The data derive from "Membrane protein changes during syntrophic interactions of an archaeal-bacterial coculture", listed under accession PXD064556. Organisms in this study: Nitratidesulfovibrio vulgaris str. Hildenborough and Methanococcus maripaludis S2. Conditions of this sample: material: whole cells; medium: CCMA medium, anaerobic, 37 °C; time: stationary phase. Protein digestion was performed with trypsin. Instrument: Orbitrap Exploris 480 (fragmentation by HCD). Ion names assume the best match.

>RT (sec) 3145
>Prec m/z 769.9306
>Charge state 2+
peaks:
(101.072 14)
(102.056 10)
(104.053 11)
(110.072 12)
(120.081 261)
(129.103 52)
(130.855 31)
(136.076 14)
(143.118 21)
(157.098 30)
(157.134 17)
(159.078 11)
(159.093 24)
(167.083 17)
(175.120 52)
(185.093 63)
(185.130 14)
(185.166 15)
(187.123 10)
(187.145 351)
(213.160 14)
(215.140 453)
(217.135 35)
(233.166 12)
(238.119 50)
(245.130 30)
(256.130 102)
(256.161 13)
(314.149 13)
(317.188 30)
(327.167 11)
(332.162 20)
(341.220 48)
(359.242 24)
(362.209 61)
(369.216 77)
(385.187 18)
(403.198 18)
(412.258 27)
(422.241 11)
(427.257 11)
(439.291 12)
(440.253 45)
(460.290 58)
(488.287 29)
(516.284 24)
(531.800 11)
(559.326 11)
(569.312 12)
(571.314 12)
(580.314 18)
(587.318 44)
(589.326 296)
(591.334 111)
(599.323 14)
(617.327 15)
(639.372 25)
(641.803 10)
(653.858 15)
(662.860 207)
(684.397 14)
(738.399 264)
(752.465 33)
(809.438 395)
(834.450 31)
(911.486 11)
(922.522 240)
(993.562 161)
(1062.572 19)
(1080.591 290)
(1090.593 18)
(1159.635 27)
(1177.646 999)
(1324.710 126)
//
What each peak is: 1177.646 -> y11, 215.140 -> b2, 809.438 -> y7, 187.145 -> a2, 589.326 -> y11++, 1080.591 -> y10, 738.399 -> y6, 120.081 -> imm. F, 922.522 -> y8, 662.860 -> y12++, 993.562 -> y9, 1324.710 -> y12, 591.334 -> y5, 256.130 -> internal PSA, 369.216 -> internal PSAL, 185.093 -> internal PS, 362.209 -> b3, 460.290 -> y4, 175.120 -> y1, 238.119 -> internal PSA-H2O, 440.253 -> internal PSALA, 587.318 -> internal PSALAF, 217.135 -> internal FP-CO, 157.098 -> internal PS-CO, 245.130 -> internal FP, 1159.635 -> y11-H2O, 359.242 -> y3, 332.162 -> internal FPS, 1062.572 -> y10-H2O, 403.198 -> internal FPSA, 167.083 -> internal PS-H2O, 157.134 -> internal AL-CO, 617.327 -> b6, 653.858 -> y12-H2O++, 185.130 -> internal AL, 599.323 -> b6-H2O, 314.149 -> internal FPS-H2O, 531.800 -> y10-H2O++, 104.053 -> imm. M, 159.078 -> internal SA
Peptide call: TLFPSALAFMTALR
P(correct): 99%
Mods: none
Chemical formula: C72H115N17O18S
Calculated monoisotopic mass: 1537.8327 Da
Mass error: +9.1 ppm
Bond coverage: 11 of 13
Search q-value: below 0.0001
Protein match: Transcriptional regulator, LysR family (DVU_1331, Q72CF2)
Organism: Nitratidesulfovibrio vulgaris
Measured neutral mass: 1537.847 Da
Order not fixed by the main ion series: T1-L2, A12-L13